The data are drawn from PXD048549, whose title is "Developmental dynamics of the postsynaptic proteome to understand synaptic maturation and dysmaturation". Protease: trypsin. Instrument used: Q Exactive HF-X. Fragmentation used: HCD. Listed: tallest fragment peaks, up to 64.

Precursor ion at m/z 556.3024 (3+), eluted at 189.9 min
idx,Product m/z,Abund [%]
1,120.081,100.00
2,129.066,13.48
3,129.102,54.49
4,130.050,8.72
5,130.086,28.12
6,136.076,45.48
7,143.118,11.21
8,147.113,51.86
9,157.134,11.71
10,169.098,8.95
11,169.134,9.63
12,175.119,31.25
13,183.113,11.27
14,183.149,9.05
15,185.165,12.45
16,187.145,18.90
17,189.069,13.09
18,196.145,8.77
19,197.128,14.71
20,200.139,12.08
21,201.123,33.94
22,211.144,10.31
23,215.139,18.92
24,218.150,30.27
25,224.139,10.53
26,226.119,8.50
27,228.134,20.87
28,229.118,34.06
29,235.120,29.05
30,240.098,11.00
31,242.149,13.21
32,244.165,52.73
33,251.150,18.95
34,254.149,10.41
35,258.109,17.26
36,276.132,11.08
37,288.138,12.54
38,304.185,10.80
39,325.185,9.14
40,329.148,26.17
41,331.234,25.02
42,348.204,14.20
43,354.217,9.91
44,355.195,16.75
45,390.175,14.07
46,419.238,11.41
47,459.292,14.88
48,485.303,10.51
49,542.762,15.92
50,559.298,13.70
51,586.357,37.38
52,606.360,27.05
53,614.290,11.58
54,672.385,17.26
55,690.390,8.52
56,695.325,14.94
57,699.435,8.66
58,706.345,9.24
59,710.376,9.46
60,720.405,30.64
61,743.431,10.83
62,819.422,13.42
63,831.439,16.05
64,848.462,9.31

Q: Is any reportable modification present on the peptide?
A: No, none.

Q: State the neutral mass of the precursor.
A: The expression (m/z − 1.00728) × 3 evaluates to 1665.885 Da.

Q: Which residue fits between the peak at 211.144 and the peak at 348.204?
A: The interval measures 137.060 and matches histidine (H), residue mass 137.059.

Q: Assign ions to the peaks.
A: y1 +K 147.113, y2 +A 218.150, y3 +L 331.234, y4 +Q 459.292, y5 +F 606.360, y6 +N 720.405, y7 +Q 848.462, b2 +IP 211.144, b3 +H 348.204, b7 690.390, y1-H2O 129.102, y1-NH3 130.086, y2-H2O 200.139, y2-NH3 201.123, y7-NH3 831.439, b7-H2O 672.385, a2 183.149, int(LAG) 242.149, int(QNF) 390.175, int(PHLA) 419.238, imm(F) 120.081

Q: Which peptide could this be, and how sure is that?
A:
- IPHLAGTEQNFQLAK [99%]